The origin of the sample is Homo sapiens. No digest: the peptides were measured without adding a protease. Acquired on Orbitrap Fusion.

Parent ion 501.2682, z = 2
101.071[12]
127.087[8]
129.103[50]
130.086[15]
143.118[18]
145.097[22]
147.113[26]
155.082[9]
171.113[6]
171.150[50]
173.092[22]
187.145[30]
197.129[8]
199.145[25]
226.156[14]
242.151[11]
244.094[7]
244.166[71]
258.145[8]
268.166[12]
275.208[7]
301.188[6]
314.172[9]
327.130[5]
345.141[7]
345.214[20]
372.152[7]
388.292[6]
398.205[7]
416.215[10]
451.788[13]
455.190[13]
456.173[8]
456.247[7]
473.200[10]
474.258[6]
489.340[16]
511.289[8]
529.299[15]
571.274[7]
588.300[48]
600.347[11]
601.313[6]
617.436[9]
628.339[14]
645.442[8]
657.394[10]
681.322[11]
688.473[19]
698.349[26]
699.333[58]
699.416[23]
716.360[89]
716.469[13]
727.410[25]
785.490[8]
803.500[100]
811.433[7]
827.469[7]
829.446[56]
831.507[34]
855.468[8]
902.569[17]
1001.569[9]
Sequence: ATIQNETPK [near certain]
Modified residues: none
Molecular formula: C42H72N12O16
Precursor error: +2.9 ppm
Bonds covered: 7 of 8
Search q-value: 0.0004
Protein match: Protein FAM76B (FAM76B, Q5HYJ3)
Residues: 209-217
Labelled peaks:
101.071[12] [immonium Q]
127.087[8] [?]
129.103[50] [y1-H2O]
130.086[15] [y1-NH3]
143.118[18] [?]
145.097[22] [a2]
147.113[26] [y1]
155.082[9] [b2-H2O]
171.113[6] [?]
171.150[50] [?]
173.092[22] [b2]
187.145[30] [?]
197.129[8] [?]
199.145[25] [?]
226.156[14] [y2-H2O]
242.151[11] [internal-IQ]
244.094[7] [internal-NE]
244.166[71] [y2]
258.145[8] [?]
268.166[12] [b3-H2O]
275.208[7] [?]
301.188[6] [?]
314.172[9] [?]
327.130[5] [internal-NET-H2O]
345.141[7] [internal-NET]
345.214[20] [y3]
372.152[7] [internal-QNE]
388.292[6] [?]
398.205[7] [?]
416.215[10] [?]
451.788[13] [?]
455.190[13] [?]
456.173[8] [?]
456.247[7] [y4-H2O]
473.200[10] [internal-QNET]
474.258[6] [y4]
489.340[16] [?]
511.289[8] [?]
529.299[15] [?]
571.274[7] [y5-NH3]
588.300[48] [y5]
600.347[11] [?]
601.313[6] [?]
617.436[9] [?]
628.339[14] [?]
645.442[8] [?]
657.394[10] [?]
681.322[11] [?]
688.473[19] [?]
698.349[26] [y6-H2O]
699.333[58] [y6-NH3]
699.416[23] [?]
716.360[89] [y6]
716.469[13] [?]
727.410[25] [?]
785.490[8] [?]
803.500[100] [?]
811.433[7] [y7-H2O]
827.469[7] [?]
829.446[56] [y7]
831.507[34] [?]
855.468[8] [?]
902.569[17] [?]
1001.569[9] [?]
Looks chimeric with: VVDAKTLKK, 2+, precursor 501.32. Ions: b2 199.145, y2 275.208, b3 314.172, y3 388.292, y4 489.340, y5 617.436, y6 688.473, y7 803.500, y8 902.569